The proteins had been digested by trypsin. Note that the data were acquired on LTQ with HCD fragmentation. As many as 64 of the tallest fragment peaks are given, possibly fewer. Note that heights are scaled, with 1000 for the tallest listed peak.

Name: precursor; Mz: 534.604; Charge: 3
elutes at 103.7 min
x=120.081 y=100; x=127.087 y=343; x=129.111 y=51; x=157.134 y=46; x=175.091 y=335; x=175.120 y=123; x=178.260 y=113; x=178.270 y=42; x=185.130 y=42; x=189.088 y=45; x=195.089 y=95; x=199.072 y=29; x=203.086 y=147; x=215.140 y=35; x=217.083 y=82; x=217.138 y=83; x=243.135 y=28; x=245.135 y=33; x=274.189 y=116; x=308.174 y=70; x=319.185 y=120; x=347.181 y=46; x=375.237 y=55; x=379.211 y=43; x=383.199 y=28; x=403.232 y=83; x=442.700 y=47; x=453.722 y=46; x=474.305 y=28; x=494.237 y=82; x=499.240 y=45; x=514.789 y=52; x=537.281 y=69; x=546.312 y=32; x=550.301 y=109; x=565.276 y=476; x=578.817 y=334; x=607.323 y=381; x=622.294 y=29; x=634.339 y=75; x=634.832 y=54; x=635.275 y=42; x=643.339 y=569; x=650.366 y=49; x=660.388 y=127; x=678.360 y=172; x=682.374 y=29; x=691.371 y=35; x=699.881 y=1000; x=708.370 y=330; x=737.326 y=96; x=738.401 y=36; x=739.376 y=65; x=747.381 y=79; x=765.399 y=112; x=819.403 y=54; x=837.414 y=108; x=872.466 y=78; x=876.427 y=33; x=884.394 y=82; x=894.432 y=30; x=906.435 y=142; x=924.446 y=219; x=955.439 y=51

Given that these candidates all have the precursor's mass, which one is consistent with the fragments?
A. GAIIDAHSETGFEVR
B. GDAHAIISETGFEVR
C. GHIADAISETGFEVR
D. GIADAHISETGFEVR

Option C, GHIADAISETGFEVR.

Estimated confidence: confident
Matched peaks:
120.081  F immonium
175.120  y_1
195.089  b_2
274.189  y_2
308.174  b_3
379.211  b_4
383.199  b_8++
403.232  y_3
453.722  y_8-H2O++
494.237  b_5
537.281  a_6
550.301  y_4
565.276  b_6
607.323  y_5
650.366  a_7
678.360  b_7
708.370  y_6
747.381  b_8-H2O
765.399  b_8
819.403  y_7-H2O
837.414  y_7
876.427  b_9-H2O
894.432  b_9
906.435  y_8-H2O
924.446  y_8
Probably co-isolated: AMIEQRPDWVLSR/3 at m/z 534.28, with b_2 203.086, y_3 375.237, y_4 474.305, y_5 660.388, y_7 872.466